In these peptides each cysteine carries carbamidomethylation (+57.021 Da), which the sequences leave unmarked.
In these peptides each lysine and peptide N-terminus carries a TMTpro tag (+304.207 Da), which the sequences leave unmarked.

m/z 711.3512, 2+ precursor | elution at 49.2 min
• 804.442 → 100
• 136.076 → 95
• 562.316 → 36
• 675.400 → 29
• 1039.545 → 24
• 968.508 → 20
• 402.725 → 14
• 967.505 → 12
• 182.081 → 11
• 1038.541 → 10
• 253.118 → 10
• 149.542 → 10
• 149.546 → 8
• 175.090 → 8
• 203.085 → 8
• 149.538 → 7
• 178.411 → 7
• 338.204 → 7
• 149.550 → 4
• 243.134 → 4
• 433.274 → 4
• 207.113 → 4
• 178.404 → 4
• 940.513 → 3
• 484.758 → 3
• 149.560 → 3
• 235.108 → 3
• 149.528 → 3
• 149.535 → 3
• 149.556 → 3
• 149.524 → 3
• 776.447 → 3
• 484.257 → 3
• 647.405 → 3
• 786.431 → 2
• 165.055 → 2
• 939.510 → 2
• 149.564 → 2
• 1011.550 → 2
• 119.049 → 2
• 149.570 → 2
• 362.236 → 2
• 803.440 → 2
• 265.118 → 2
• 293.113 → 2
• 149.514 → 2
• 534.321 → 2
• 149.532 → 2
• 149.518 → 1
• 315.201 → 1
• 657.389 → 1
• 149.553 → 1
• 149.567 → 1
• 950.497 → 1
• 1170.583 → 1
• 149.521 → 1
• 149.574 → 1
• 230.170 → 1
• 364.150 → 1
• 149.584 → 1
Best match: GAEIEYAMAY
Confidence: 99%
Close rivals: n/a
Modified residues: only the fixed ones
Chemical formula: C58[13C]7H97N11[15N]2O20S
Precursor error: +0.7 ppm
Explained intensity: 69%
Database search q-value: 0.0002
From protein: Myeloid-derived growth factor (MYDGF, Q969H8)
Peak annotations: 182.081 (y1), 253.118 (y2), 362.236 (b1), 433.274 (b2), 562.316 (b3), 675.400 (b4), 804.442 (b5), 967.505 (b6), 1038.541 (b7), 235.108 (y2-H2O), 657.389 (b4-H2O), 786.431 (b5-H2O), 534.321 (a3), 647.405 (a4), 776.447 (a5), 939.510 (a6), 175.090 (internal AM-CO), 203.085 (internal AM), 243.134 (internal EI), 265.118 (internal EY-CO), 293.113 (internal EY), 364.150 (internal EYA), 136.076 (Y immonium)

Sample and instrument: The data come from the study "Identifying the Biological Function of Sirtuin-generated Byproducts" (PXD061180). Sample source (organism): Homo sapiens. Proteolysis: trypsin. The instrument was Orbitrap Fusion Lumos, and the fragmentation method was HCD.